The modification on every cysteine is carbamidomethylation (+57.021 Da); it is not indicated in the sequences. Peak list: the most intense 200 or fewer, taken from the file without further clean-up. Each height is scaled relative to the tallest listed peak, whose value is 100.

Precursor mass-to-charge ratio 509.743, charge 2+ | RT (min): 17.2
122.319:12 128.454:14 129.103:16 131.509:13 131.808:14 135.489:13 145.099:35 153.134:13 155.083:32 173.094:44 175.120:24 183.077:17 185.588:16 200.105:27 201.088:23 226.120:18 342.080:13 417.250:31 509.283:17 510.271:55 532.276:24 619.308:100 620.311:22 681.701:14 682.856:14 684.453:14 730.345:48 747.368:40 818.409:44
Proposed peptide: EAAQSDLER
ID confidence: very high
Modified residues: none
Chemical formula: C40H67N13O18
Monoisotopic mass: 1017.4727 Da
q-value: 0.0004
Organism: Trichoplusia ni
Marked peaks:
- y1 +R, 175.120
- y3 +LE, 417.250
- y4 +D, 532.276
- y5 +S, 619.308
- y6 +Q, 747.368
- y7 +A, 818.409
- b2 +EA, 201.088
- y6-NH3, 730.345
- b2-H2O, 183.077
- a2, 173.094
- int AQ, 200.105
- y5+i, 620.311

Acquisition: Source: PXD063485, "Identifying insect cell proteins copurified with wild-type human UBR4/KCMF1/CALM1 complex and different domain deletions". The sample is from Trichoplusia ni. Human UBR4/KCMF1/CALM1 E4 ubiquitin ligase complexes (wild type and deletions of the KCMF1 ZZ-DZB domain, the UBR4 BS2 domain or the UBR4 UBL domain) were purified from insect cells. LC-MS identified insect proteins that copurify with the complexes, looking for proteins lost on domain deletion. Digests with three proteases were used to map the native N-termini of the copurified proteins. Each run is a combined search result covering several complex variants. Conditions of this sample: strain: High Five cells; material: purified recombinant human UBR4/KCMF1/CALM1 complex with copurified insect proteins; extract: HisTrap affinity and size-exclusion purification. Proteins were digested with trypsin. Tandem mass spectra were obtained on Orbitrap Exploris 480 by means of HCD fragmentation.